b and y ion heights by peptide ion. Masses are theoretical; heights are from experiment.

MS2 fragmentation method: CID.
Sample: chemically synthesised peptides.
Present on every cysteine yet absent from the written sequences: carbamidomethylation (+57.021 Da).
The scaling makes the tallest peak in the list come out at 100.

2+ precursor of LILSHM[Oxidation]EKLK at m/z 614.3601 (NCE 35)
[227.1754,28] "b2", [260.1969,39] "y2", [332.6885,8] "y5 2+", [340.2595,4] "b3", [356.1965,100] "b6 2+", [388.2918,28] "y3",
[401.2180,3] "y6 2+", [420.7178,4] "b7 2+", [427.2915,5] "b4", [444.7340,3] "y7 2+", [484.7653,83] "b8 2+", [501.2761,83] "y8 2+",
[517.3344,8] "y4", [541.3074,16] "b9 2+", [557.8181,29] "y9 2+", [664.3698,9] "y5", [711.3858,8] "b6", [801.4287,12] "y6",
[840.4284,25] "b7", [968.5234,23] "b8", [1001.5448,35] "y8", [1081.6074,81] "b9"

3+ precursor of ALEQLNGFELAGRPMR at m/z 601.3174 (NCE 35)
[185.1284,3] "b2", [308.6710,1] "y5 2+", [314.1711,3] "b3", [344.1896,1] "y6 2+", [400.7316,2] "y7 2+", [442.2296,3] "b4",
[465.2529,5] "y8 2+", [538.7871,4] "y9 2+", [555.3137,8] "b5", [567.2979,14] "y10 2+", [616.3348,1] "y5", [624.3193,57] "y11 2+",
[669.3566,2] "b6", [680.8613,39] "y12 2+", [744.8906,52] "y13 2+", [748.8964,1] "b14 2+", [800.4559,13] "y7", [809.4119,100] "y14 2+"

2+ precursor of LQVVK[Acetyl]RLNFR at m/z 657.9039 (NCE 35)
[242.1499,100] "b2", [305.6998,4] "b5 2+", [322.1874,19] "y2", [341.2183,58] "b3", [353.2114,6] "y5 2+", [383.7503,6] "b6 2+",
[436.2303,42] "y3", [438.2641,9] "y6 2+", [440.2867,17] "b4", [487.7983,23] "y7 2+", [497.3138,9] "b8 2+", [537.3326,37] "y8 2+",
[549.3143,75] "y4", [570.8480,8] "b9 2+", [601.3618,39] "y9 2+", [610.3923,19] "b5", [705.4155,10] "y5", [766.4934,52] "b6",
[875.5210,7] "y6", [879.5775,32] "b7", [974.5894,7] "y7", [993.6204,55] "b8", [1073.6578,11] "y8", [1140.6888,74] "b9"

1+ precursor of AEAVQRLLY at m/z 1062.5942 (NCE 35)
[371.1925,2] "b4", [499.2511,3] "b5", [564.3504,4] "y4", [655.3522,27] "b6", [692.4090,6] "y5", [768.4363,10] "b7",
[791.4774,3] "y6", [862.5145,100] "y7", [881.5203,41] "b8"

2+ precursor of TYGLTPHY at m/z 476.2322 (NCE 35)
[182.0812,11] "y1", [265.1183,30] "b2", [319.1401,6] "y2", [322.1397,7] "b3", [385.6952,4] "b7 2+", [416.1928,7] "y3",
[425.7083,4] "y7 2+", [435.2238,11] "b4", [517.2405,19] "y4", [536.2715,2] "b5", [630.3246,4] "y5", [687.3461,100] "y6",
[770.3832,11] "b7"

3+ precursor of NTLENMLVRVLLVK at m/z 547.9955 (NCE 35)
[216.0979,8] "b2", [329.1819,3] "b3", [413.7973,1] "y7 2+", [470.3393,1] "y8 2+", [536.2844,12] "b9 2+", [592.8810,8] "y10 2+",
[657.4023,50] "y11 2+", [713.9443,100] "y12 2+", [764.4682,4] "y13 2+"